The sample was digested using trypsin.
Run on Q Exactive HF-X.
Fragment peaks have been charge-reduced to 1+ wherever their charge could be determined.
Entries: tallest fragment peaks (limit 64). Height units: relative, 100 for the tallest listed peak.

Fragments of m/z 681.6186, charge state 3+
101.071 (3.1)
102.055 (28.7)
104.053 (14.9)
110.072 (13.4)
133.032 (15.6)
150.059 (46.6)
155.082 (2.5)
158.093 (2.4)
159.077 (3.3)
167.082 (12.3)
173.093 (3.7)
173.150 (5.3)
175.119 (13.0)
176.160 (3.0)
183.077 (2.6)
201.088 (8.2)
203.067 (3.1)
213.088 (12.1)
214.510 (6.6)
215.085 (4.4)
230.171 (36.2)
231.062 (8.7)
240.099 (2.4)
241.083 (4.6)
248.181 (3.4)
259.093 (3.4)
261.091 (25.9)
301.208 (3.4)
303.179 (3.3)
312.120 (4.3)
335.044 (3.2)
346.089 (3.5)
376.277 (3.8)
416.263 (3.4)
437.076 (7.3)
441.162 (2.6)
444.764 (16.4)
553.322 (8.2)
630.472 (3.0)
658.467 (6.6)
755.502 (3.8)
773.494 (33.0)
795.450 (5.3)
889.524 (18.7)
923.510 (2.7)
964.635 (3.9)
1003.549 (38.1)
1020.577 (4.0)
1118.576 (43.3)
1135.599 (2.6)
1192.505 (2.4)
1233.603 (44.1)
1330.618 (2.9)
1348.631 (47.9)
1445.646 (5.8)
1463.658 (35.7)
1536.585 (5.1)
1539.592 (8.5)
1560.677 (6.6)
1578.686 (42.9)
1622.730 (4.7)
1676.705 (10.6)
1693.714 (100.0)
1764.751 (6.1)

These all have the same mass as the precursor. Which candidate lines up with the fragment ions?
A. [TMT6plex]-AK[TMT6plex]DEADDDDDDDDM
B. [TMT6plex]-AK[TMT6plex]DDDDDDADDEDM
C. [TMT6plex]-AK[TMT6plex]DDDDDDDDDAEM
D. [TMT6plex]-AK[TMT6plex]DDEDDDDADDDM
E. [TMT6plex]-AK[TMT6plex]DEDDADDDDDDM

Answer: C
Per candidate, the matched b and y ions number 4 for A, 9 for B, 13 for C, 5 for D and 4 for E.

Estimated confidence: 0.99
Matched peaks: imm(E) 102.055; imm(M) 104.053; y1 150.059; AE-CO internal 173.093; AE-H2O internal 183.077; AE internal 201.088; DD-CO internal 203.067; intact tag 230.171; DD internal 231.062; y2-H2O 261.091; b1 301.208; DDD internal 346.089; b4 2+ 444.764; a2 630.472; b2 658.467; b3 773.494; b5 1003.549; b6 1118.576; b7 1233.603; b8-H2O 1330.618; b8 1348.631; b9-H2O 1445.646; b9 1463.658; b10-H2O 1560.677; b10 1578.686; b11 1693.714; b12 1764.751